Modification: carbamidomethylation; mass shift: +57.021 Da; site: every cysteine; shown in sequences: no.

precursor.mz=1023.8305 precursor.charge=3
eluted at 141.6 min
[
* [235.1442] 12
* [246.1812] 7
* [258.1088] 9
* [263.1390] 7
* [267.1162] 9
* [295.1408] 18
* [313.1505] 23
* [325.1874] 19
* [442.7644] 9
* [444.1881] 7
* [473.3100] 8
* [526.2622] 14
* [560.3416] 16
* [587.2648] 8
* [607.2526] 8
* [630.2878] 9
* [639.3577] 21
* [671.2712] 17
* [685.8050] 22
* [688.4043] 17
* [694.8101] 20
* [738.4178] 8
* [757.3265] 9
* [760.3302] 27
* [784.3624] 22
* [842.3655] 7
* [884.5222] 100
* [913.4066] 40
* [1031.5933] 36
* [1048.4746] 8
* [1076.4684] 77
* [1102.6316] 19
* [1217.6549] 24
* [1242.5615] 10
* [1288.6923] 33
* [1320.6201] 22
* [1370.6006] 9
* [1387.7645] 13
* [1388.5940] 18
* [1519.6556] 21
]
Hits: {"AADEFHIEYPSQMYVADAFPVQSNIVK": "99%"}
Chemical formula: C140H205N33O43S; Share of listed intensity explained: 82%; Cleavages seen: 17 of 26; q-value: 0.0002; Protein match: Large ribosomal subunit protein uL22m (mrpl-22, Q9XX18); Precursor neutral mass: 3068.470 Da
Interpreted peaks:
235.1442 int YV-CO
246.1812 y2
258.1088 b3
263.1390 int YV
295.1408 int PSQ-H2O
313.1505 int PSQ
325.1874 int PVQ
442.7644 y8++
473.3100 y4
526.2622 int PVQSN
560.3416 y5
587.2648 b10++
607.2526 int PSQMY
685.8050 b12-H2O++
688.4043 y6
694.8101 b12++
760.3302 b13++
784.3624 b7
884.5222 y8
913.4066 b8
1031.5933 y9
1048.4746 a9
1076.4684 b9
1102.6316 y10
1217.6549 y11
1288.6923 y12
1370.6006 b12-H2O
1387.7645 y13
1519.6556 b13

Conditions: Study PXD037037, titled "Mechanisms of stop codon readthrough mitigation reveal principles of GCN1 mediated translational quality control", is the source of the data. Organisms in this study: Caenorhabditis elegans and Homo sapiens. Protease for the digest: trypsin. Mass spectrometer Q Exactive HF, fragmentation HCD.